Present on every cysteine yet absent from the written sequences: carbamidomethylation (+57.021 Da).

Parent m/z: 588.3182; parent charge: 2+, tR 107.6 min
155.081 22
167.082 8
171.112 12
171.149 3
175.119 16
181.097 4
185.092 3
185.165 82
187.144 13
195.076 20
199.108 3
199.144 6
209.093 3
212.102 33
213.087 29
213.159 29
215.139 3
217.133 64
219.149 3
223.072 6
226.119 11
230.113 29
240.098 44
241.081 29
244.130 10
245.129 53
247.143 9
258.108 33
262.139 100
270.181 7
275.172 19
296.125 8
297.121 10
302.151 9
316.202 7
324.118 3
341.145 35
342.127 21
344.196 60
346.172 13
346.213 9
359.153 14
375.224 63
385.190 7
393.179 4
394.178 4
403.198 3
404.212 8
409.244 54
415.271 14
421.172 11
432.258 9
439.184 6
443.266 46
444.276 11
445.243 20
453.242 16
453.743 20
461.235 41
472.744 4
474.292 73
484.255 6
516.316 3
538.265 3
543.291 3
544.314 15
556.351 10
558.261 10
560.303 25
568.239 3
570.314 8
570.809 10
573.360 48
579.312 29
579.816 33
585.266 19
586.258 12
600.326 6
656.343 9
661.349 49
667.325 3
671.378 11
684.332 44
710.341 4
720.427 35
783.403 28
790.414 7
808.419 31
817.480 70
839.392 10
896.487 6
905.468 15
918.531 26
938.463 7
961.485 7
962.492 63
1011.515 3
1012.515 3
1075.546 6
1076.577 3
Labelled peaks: 262.139 [y2], 375.224 [y3], 474.292 [y4], 573.360 [y5], 720.427 [y6], 817.480 [y7], 409.244 [y7^2+], 918.531 [y8], 258.108 [b2], 359.153 [b3], 244.130 [y2-H2O], 240.098 [b2-H2O], 241.081 [b2-NH3], 341.145 [b3-H2O], 342.127 [b3-NH3], 439.184 [b4-NH3], 585.266 [b5-H2O], 684.332 [b6-H2O], 783.403 [b7-H2O], 896.487 [b8-H2O], 1011.515 [b9-H2O], 230.113 [a2], 579.312 [prec-H2O^2+], 171.112 [TP-CO internal], 171.149 [VV-CO internal], 181.097 [TP-H2O internal], 199.108 [TP internal], 199.144 [VV internal], 217.133 [PF-CO internal], 219.149 [FV-CO internal], 245.129 [PF internal], 247.143 [FV internal], 344.196 [PFV internal], 346.213 [FVV internal], 443.266 [PFVV internal], 445.243 [TPFV internal], 556.351 [PFVVI internal], 671.378 [PFVVID internal], 579.816 [prec-H2O^2+ M+1], 1012.515 [b9-H2O M+1]
Candidate sequences:
#1 QETPFVVIDK, 99%
PTMs: none | Molecular formula: C54H86N12O17 | Theoretical neutral mass: 1174.6234 Da | Precursor error: -1.3 ppm | Cleavages seen: 7 of 9 | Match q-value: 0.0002 | Organism: Pseudomonas aeruginosa
Likely also present: VLGPFTVGEGAK [z=2] - 213.159 [b2], 270.181 [b3], 275.172 [y3], 404.212 [y4], 461.235 [y5], 560.303 [y6], 661.349 [y7], 808.419 [y8], 905.468 [y9], 962.492 [y10]

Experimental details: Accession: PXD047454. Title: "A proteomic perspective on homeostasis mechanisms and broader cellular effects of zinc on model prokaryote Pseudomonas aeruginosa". Sampled organism(s): Pseudomonas aeruginosa PAO1. The sample: material: cells; medium: M9 minimal medium; time: 16 h (mid-log phase). Proteins were subjected to digestion with trypsin. Data acquired on Q Exactive.